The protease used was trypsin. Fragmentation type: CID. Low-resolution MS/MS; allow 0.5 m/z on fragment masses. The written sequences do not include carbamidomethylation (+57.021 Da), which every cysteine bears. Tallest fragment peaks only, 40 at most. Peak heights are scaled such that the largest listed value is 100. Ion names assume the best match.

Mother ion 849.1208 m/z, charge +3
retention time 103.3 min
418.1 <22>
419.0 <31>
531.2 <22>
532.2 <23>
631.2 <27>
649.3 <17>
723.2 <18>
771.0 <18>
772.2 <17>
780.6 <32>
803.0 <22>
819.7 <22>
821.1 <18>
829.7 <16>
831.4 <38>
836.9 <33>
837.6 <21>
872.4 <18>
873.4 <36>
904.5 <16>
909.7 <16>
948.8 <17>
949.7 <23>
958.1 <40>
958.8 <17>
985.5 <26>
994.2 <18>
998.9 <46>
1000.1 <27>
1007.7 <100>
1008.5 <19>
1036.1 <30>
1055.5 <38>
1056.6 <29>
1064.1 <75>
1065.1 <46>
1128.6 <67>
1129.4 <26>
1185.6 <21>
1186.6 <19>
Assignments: 419.0 (y3), 532.2 (y4), 631.2 (y5 or b5), 649.3 (b11-H2O++), 723.2 (b12++), 780.6 (b13++), 836.9 (b14++), 872.4 (b7-NH3), 873.4 (y7), 948.8 (b16-H2O++ or y16-H2O++), 958.1 (y16++ or b16++), 1007.7 (b17++), 1064.1 (b18++), 1128.6 (b19++)
Candidate peptides: {"ELFLKEEISLLEDLNQVIEN[Deamidated]R": "70%", "ELFLKEEISLLEDLNQVIENR isolated at M+1": "10%", "ELFLKEEISLLEDLNQVIENR[Deamidated]": "5%", "another sequence or form": "15%"}
Precursor neutral mass: 2544.341 Da